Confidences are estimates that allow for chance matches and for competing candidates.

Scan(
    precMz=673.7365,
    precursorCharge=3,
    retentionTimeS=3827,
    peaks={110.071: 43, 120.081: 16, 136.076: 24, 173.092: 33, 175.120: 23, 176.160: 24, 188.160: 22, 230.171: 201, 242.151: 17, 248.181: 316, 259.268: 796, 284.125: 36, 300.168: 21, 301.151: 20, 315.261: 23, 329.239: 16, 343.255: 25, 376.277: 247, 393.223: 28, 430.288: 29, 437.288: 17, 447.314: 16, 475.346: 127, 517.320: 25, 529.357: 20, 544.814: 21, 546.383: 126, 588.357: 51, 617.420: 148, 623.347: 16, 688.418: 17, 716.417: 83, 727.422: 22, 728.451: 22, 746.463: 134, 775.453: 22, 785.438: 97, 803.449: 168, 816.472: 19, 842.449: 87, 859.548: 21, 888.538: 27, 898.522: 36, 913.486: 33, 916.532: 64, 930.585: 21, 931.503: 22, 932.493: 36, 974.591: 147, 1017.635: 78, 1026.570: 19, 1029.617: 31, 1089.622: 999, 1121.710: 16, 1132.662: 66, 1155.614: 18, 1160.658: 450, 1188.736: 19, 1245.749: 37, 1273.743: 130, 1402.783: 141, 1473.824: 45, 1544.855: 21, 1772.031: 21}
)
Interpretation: [TMT6plex]-QVLGFIW[Oxidation]ALEIQK[TMT6plex]
Probability: 0.85
Alternatives: none close
Modified residues: a TMT 6/10/11-plex tag on the N-terminus, oxidation on W7 and a TMT 6/10/11-plex tag on K13; Molecular formula: C91[13C]8H157N19[15N]2O23; Calculated monoisotopic mass: 2018.1970 Da; Explained intensity: 48%; Bond coverage: 7 of 12; Residues the ladder does not order: Q1-F5, I11-Q12
Identified fragments: b7 (1089.622); b8 (1160.658); y1 (376.277); tag ion (230.171); y3 (617.420); b10 (1402.783); y4 (746.463); b9 (1273.743); y10-H2O^2+ (716.417); y7 (1132.662); y8 (1245.749); y4-H2O (728.451); y6 (930.585); y5 (859.548); int IQ (242.151); F immonium (120.081)

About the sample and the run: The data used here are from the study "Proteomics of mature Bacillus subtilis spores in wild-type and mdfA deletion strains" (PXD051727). Sampled organism(s): Bacillus subtilis PY79. Conditions of this sample: strain: PY79; material: mature spores; extract: high pH reversed-phase peptide fraction; fraction: 5. The proteins were cleaved with trypsin. The spectra were recorded on Orbitrap Fusion.